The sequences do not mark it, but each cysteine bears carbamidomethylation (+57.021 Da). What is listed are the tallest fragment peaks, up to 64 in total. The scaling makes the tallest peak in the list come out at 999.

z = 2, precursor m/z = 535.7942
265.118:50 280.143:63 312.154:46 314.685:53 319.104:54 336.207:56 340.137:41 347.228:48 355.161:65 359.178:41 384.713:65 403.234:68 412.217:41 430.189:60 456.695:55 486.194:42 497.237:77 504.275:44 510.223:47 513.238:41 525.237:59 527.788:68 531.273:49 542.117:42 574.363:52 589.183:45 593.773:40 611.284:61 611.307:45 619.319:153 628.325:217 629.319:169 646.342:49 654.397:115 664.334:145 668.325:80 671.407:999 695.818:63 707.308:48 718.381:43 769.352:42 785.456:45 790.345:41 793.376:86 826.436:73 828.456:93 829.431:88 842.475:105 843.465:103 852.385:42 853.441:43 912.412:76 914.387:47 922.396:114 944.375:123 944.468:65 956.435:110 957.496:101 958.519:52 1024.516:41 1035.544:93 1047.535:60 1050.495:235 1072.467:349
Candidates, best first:
* LDGNPINLSK - very strong, 99%
Formula: C46H79N13O16; Precursor error: -2.7 ppm; Intensity explained: 27%; Cleavages seen: 6 of 9; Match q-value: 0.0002; Protein: Epiphycan (EPYC, Q99645); Position in protein: 296-305
Matched peaks:
265.118 50 n/a
280.143 63 n/a
312.154 46 n/a
314.685 53 n/a
319.104 54 n/a
336.207 56 y6++
340.137 41 n/a
347.228 48 y3
355.161 65 n/a
359.178 41 n/a
384.713 65 y7-NH3++
403.234 68 n/a
412.217 41 n/a
430.189 60 n/a
456.695 55 n/a
486.194 42 n/a
497.237 77 b5
504.275 44 n/a
510.223 47 n/a
513.238 41 n/a
525.237 59 n/a
527.788 68 n/a
531.273 49 n/a
542.117 42 n/a
574.363 52 y5
589.183 45 n/a
593.773 40 n/a
611.284 61 n/a
611.307 45 n/a
619.319 153 n/a
628.325 217 n/a
629.319 169 n/a
646.342 49 n/a
654.397 115 n/a
664.334 145 n/a
668.325 80 n/a
671.407 999 y6
695.818 63 n/a
707.308 48 n/a
718.381 43 n/a
769.352 42 n/a
785.456 45 y7
790.345 41 n/a
793.376 86 n/a
826.436 73 n/a
828.456 93 n/a
829.431 88 n/a
842.475 105 y8
843.465 103 n/a
852.385 42 n/a
853.441 43 n/a
912.412 76 n/a
914.387 47 n/a
922.396 114 n/a
944.375 123 n/a
944.468 65 n/a
956.435 110 n/a
957.496 101 y9
958.519 52 n/a
1024.516 41 n/a
1035.544 93 n/a
1047.535 60 n/a
1050.495 235 n/a
1072.467 349 n/a

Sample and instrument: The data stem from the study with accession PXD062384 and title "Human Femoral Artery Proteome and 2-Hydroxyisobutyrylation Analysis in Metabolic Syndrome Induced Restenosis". Sample from Homo sapiens. Protease: trypsin. For these measurements the instrument was timsTOF Pro. Multiply charged fragments may be listed at their singly charged m/z, since the data were charge-deconvoluted.